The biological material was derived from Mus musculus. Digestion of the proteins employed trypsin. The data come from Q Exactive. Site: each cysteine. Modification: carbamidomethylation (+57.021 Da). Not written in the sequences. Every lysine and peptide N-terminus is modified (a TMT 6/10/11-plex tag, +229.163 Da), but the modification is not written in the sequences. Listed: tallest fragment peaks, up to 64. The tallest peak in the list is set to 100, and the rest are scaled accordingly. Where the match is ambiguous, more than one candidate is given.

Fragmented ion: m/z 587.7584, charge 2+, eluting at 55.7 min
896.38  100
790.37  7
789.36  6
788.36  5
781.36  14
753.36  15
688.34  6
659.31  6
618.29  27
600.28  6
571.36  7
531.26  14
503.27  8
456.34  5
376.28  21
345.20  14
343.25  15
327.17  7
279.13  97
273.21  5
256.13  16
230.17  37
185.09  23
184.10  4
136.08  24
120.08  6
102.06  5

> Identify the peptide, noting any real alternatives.
#1 DGESYDPY [98%]

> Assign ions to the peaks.
102.06 is immonium E, 136.08 is immonium Y, 230.17 is intact tag, 279.13 is y2, 345.20 is b1, 503.27 is a3, 531.26 is b3, 600.28 is b4-H2O, 618.29 is b4, 753.36 is a5, 781.36 is b5, 896.38 is b6

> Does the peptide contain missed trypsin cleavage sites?
No site was missed.

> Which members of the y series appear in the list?
y2.

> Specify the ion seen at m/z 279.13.
Peak at m/z 279.13, assigned y2: the last 2 residues (PY), charge 1+.

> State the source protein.
DNA replication licensing factor MCM3 (Mcm3, P25206), residues 698 to 705.